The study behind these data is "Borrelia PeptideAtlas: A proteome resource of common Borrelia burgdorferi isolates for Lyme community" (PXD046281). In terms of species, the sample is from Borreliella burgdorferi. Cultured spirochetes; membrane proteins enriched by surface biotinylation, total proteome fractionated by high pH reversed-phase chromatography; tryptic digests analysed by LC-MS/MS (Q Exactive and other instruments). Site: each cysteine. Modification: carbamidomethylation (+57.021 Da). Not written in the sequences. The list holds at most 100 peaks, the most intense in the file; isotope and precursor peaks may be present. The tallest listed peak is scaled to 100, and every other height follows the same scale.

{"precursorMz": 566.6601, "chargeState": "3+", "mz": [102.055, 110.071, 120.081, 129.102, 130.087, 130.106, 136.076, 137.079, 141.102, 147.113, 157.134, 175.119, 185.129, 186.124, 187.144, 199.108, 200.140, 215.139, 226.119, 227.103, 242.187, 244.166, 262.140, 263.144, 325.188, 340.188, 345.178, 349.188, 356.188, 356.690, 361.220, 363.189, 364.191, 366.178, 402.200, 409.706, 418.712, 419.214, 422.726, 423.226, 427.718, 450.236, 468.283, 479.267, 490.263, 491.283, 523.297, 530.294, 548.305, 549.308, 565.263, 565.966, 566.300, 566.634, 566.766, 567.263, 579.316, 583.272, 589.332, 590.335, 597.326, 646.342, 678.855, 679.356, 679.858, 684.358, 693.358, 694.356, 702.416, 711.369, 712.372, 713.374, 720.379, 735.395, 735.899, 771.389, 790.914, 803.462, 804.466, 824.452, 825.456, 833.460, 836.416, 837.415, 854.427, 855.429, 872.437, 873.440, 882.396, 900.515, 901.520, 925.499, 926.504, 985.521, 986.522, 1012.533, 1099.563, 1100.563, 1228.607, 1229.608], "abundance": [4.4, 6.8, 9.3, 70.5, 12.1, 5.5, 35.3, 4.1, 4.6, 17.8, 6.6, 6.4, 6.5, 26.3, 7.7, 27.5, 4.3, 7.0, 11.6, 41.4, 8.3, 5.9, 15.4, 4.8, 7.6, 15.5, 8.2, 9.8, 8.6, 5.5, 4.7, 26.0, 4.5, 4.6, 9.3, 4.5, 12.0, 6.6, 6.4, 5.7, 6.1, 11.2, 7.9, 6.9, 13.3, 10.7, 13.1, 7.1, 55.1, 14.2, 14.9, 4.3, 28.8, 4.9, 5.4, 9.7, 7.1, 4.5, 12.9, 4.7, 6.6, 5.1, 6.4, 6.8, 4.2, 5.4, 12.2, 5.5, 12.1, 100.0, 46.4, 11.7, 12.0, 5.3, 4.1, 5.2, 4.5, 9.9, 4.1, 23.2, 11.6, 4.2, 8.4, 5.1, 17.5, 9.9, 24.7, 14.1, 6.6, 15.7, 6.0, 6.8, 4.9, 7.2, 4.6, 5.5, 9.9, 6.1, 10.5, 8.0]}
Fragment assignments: no ion series assigned
Best hit: unassigned